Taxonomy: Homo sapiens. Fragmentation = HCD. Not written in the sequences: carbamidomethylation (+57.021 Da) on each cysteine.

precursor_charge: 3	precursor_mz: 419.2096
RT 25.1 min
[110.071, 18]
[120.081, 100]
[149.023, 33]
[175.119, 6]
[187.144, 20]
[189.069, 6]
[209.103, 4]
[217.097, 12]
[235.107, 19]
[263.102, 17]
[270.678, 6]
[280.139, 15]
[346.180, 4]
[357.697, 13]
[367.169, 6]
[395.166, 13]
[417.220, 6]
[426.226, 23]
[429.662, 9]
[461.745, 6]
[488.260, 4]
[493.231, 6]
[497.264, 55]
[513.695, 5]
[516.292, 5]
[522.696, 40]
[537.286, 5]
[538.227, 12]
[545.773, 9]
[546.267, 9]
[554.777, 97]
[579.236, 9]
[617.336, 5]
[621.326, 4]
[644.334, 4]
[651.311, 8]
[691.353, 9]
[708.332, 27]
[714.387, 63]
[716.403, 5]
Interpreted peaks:
y1	175.119
y4	516.292
y5	617.336
y6	714.387
y6²⁺	357.697
y7²⁺	426.226
y8²⁺	461.745
y9²⁺	497.264
y10²⁺	554.777
b2	263.102
y7-H2O²⁺	417.220
y9-H2O²⁺	488.260
y10-H2O²⁺	545.773
y10-NH3²⁺	546.267
a2	235.107
internal-AH	209.103
internal-AAH	280.139
internal-DAAH	395.166
immonium H	110.071
immonium F	120.081
Candidates, best first:
#1 FDAAHPTNVQR | 99%
PTMs: none; Theoretical neutral mass: 1254.6105 Da; Bonds covered: 8 of 10; From protein: Catenin beta-1 (CTNNB1, P35222); Precursor neutral mass: 1254.607 Da; Residues the ladder does not order: N8-Q10